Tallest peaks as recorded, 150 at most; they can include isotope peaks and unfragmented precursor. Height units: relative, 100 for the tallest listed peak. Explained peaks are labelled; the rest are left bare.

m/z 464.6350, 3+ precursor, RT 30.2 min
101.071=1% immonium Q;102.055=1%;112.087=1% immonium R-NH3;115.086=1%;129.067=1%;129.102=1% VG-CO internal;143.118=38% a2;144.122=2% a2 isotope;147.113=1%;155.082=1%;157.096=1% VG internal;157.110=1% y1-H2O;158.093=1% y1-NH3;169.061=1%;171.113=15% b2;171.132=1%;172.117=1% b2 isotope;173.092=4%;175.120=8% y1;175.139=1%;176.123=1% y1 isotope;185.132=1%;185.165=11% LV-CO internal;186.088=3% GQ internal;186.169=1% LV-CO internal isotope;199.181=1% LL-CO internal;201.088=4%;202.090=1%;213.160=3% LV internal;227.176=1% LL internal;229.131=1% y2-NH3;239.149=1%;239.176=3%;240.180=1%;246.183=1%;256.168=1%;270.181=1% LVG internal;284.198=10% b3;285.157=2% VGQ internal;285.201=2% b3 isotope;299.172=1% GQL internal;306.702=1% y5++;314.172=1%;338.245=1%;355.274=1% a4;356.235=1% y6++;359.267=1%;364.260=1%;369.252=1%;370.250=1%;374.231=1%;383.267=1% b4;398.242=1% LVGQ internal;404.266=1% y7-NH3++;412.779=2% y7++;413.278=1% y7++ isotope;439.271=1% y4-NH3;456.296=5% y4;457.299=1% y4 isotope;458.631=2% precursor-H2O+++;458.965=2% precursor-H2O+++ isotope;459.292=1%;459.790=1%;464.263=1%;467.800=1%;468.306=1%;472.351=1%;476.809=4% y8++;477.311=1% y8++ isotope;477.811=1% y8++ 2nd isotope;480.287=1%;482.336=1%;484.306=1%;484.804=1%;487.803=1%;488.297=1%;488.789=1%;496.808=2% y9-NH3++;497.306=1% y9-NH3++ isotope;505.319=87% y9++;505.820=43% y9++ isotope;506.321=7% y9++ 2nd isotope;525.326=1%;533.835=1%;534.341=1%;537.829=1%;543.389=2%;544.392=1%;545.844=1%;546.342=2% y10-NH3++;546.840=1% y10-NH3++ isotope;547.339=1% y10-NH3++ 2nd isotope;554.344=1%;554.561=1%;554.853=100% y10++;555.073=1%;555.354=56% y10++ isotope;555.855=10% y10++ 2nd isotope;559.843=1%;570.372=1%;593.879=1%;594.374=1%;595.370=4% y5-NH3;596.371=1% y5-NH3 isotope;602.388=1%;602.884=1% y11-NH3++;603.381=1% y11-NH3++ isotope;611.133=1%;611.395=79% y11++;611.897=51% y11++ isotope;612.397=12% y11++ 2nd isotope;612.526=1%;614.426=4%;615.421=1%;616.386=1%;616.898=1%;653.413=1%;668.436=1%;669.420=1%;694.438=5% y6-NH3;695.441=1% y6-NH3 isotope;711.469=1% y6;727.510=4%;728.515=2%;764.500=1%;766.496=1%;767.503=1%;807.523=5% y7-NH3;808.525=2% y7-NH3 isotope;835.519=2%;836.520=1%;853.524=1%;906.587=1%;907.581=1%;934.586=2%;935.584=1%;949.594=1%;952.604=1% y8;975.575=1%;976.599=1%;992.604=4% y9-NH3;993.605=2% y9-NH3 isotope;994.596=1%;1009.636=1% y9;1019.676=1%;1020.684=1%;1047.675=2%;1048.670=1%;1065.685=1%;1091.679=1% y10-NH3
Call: GLLVGQLVRPLAR
Confidence: very high, 99%
Elemental formula: C63H114N20O15; Precursor mass error: +4.2 ppm; Matched intensity: 90%; Bond coverage: 9 of 12; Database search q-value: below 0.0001; Measured neutral mass: 1390.883 Da; Order taken from the database: G1-L2, P10-A12

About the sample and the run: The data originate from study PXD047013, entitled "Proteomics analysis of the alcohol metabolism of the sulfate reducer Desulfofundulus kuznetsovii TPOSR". The sample material stems from Desulfofundulus sp. TPOSR. Conditions of this sample: strain: TPOSR (DSM 110707); genome: GCF_011393055.1; material: cells; treatment: lactate (20 mM) as electron donor; time: mid-exponential phase. Protease used: trypsin. The measurements used Orbitrap Exploris 480 as the mass spectrometer and HCD for fragmentation.